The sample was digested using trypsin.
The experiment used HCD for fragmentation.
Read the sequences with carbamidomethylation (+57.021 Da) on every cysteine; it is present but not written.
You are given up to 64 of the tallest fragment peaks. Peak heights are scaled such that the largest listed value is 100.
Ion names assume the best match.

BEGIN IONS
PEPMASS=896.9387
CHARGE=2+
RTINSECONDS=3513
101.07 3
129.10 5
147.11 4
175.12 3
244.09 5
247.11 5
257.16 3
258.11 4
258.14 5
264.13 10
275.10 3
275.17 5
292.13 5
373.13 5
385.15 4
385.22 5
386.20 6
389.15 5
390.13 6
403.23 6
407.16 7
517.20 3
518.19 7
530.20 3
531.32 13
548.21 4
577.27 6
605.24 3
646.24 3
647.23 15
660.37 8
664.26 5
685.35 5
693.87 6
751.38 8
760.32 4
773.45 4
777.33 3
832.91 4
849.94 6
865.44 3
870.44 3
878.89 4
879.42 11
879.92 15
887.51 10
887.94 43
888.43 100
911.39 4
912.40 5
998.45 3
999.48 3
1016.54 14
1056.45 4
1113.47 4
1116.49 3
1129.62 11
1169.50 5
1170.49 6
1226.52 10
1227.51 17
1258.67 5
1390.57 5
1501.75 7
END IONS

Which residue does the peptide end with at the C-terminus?
Lysine, symbol K.

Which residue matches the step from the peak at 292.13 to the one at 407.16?
The step is 115.03; aspartate (D) has residue mass 115.03 and matches it.

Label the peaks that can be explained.
y(1) = 147.11, y(2) = 275.17, y(3) = 403.23, y(4) = 531.32, y(5) = 660.37, y(6) = 773.45, y(8) = 1016.54, y(9) = 1129.62, y(10) = 1258.67, y(11)++ = 693.87, y(12) = 1501.75, y(12)++ = 751.38, y(13)++ = 832.91, b(2) = 292.13, b(3) = 407.16, b(5) = 664.26, b(6) = 777.33, y(1)-H2O = 129.10, y(2)-H2O = 257.16, y(2)-NH3 = 258.14, y(3)-H2O = 385.22, y(3)-NH3 = 386.20, y(11)-NH3++ = 685.35, b(2)-NH3 = 275.10, b(3)-H2O = 389.15, b(3)-NH3 = 390.13, b(4)-H2O = 517.20, b(4)-NH3 = 518.19, b(5)-H2O = 646.24, b(5)-NH3 = 647.23, b(6)-NH3 = 760.32, b(9)-NH3 = 1116.49, a(1) = 101.07, a(2) = 264.13, precursor-H2O++ = 887.94, precursor-NH3++ = 888.43, DQ internal = 244.09, QE internal = 258.11, DQE internal = 373.13

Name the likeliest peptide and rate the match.
QYDQEIENLEKQQK
Match confidence: confident